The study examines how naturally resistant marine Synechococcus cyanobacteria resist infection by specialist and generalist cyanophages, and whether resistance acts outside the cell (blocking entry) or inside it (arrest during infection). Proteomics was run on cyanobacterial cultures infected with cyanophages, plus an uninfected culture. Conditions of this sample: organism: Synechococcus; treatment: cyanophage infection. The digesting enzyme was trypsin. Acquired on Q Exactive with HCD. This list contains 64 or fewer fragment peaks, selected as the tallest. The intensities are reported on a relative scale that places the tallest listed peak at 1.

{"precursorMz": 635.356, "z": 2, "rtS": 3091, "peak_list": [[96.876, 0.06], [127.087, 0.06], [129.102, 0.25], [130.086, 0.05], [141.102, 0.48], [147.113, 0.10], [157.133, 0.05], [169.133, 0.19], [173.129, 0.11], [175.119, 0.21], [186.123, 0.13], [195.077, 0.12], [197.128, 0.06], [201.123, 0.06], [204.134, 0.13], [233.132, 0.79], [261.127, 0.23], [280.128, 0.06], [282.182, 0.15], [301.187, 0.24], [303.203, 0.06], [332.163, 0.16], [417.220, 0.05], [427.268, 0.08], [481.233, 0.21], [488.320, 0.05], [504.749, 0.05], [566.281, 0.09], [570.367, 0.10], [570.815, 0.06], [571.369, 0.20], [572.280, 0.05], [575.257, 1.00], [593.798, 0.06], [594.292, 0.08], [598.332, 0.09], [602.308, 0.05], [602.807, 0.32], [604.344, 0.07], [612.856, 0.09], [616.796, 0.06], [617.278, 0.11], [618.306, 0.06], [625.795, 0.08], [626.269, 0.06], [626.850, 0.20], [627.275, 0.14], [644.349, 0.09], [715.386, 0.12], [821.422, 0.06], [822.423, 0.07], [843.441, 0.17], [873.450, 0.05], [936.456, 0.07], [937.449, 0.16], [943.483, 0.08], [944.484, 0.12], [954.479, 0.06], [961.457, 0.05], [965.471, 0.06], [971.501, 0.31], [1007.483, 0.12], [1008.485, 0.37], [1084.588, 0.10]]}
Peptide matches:
#1 K[Carbamidomethyl]LQQANLQNR: uncertain, 55%
#2 [Carbamidomethyl]-KLQQANLQNR: outside chance, 30%
The fragments leave the site open.
Ions assigned for the leading candidate:
175.119	y1
282.182	b2-NH3
417.220	y3
427.268	b3
626.850	precursor-NH3²⁺
644.349	y5
715.386	y6
843.441	y7
954.479	y8-NH3
971.501	y8
1084.588	y9